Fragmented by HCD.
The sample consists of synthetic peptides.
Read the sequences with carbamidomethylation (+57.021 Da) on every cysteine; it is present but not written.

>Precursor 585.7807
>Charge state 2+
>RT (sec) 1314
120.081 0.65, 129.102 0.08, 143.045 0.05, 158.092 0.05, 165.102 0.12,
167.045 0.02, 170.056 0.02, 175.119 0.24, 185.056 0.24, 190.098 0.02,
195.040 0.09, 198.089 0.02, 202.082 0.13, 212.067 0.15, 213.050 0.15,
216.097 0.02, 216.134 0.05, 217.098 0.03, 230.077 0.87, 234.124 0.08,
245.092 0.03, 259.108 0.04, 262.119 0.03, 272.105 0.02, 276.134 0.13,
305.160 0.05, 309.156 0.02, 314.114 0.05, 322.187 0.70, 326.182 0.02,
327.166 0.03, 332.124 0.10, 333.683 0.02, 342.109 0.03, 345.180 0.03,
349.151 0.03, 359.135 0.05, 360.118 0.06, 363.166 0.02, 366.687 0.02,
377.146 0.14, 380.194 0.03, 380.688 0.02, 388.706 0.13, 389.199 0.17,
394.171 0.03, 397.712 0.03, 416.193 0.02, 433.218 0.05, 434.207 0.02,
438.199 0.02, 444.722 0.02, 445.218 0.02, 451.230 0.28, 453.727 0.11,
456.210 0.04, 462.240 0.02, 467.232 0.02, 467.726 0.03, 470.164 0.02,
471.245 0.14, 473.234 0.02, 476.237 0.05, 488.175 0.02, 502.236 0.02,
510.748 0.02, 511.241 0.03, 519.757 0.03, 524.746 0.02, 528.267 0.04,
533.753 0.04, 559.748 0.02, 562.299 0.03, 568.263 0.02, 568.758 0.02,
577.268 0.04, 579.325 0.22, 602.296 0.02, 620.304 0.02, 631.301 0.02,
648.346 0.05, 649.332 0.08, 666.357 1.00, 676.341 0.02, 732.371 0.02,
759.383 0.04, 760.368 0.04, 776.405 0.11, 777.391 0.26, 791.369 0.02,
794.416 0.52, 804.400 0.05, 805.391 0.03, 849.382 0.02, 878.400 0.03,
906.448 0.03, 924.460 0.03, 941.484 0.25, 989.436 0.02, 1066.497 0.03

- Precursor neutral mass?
  The neutral mass is 1169.547 Da, from (m/z − 1.00728) × 2.

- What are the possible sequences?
  DNFQSKEFR (99%)

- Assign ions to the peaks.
  120.081 (immonium F), 158.092 (y1-NH3), 175.119 (y1), 198.089 (internal QS-H2O), 202.082 (a2), 212.067 (b2-H2O), 213.050 (b2-NH3), 216.097 (internal QS), 216.134 (internal SK), 230.077 (b2), 234.124 (internal NF-CO), 262.119 (internal NF), 276.134 (internal FQ), 305.160 (y2-NH3), 322.187 (y2), 333.683 (y5++), 349.151 (a3), 359.135 (b3-H2O), 360.118 (b3-NH3), 363.166 (internal FQS), 377.146 (b3), 388.706 (y6-H2O++), 389.199 (y6-NH3++), 397.712 (y6++), 433.218 (y3-H2O), 434.207 (y3-NH3), 451.230 (y3), 462.240 (y7-H2O++), 471.245 (y7++), 473.234 (internal QSKE), 488.175 (b4-NH3), 519.757 (y8-NH3++), 528.267 (y8++), 562.299 (y4-NH3), 577.268 (precursor-NH3++), 579.325 (y4), 648.346 (y5-H2O), 649.332 (y5-NH3), 666.357 (y5), 776.405 (y6-H2O), 777.391 (y6-NH3), 794.416 (y6), 924.460 (y7-NH3), 941.484 (y7)

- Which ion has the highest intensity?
  It is y5 at m/z 666.357: the last 5 residues (SKEFR), charge 1+.

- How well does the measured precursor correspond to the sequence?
  theoretical_mz=585.7805; error=+0.3 ppm.

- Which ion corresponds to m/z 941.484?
  Ion y7 is the peak at m/z 941.484: the last 7 residues (FQSKEFR), charge 1+.

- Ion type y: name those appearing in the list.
  y1, y2, y3, y4, y5, y6, y7 and y8.